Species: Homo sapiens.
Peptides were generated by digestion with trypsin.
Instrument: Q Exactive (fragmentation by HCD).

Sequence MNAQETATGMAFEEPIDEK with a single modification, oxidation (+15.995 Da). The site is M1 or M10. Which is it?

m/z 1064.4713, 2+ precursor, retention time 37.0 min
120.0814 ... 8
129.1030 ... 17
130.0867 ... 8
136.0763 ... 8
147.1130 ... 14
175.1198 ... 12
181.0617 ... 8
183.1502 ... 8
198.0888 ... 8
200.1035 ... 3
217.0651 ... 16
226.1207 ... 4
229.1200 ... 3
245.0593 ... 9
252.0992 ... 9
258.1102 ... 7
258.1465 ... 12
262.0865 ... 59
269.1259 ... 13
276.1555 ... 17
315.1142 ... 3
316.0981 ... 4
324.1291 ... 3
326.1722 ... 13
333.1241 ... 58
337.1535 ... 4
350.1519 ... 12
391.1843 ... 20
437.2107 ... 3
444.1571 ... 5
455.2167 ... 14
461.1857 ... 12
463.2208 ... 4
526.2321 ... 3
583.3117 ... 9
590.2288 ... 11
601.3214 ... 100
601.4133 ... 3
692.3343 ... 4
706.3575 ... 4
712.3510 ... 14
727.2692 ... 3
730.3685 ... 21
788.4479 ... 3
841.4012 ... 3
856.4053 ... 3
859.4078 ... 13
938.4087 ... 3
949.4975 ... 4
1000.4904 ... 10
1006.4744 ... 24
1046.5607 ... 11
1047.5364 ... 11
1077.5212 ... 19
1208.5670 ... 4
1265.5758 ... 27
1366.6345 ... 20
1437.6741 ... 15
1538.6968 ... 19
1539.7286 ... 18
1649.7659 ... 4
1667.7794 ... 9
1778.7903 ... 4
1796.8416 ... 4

Modification site M1, peptide M(ox)NAQETATGMAFEEPIDEK. It is M1, and not M10, that fits b2 at 262.0865, b3 at 333.1241 and y11 at 1265.5758.

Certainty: very strong, 99%
Labelled peaks: y1 147.1130, y2 276.1555, y3 391.1843, y5 601.3214, y6 730.3685, y7 859.4078, y8 1006.4744, y9 1077.5212, y10 1208.5670, y11 1265.5758, y12 1366.6345, y13 1437.6741, y14 1538.6968, y15 1667.7794, b2 262.0865, b3 333.1241, b4 461.1857, b5 590.2288, y1-H2O 129.1030, y1-NH3 130.0867, y2-H2O 258.1465, y5-H2O 583.3117, y6-H2O 712.3510, y7-H2O 841.4012, y15-H2O 1649.7659, y16-NH3 1778.7903, b2-CH4SO 198.0888, b2-NH3 245.0593, b3-CH4SO 269.1259, b3-H2O 315.1142, b3-NH3 316.0981, b4-NH3 444.1571, b5-CH4SO 526.2321, internal AQ 200.1035, internal ID 229.1200, internal QE 258.1102, internal PID 326.1722, internal MAF 350.1519, internal EPID 455.2167, imm(F) 120.0814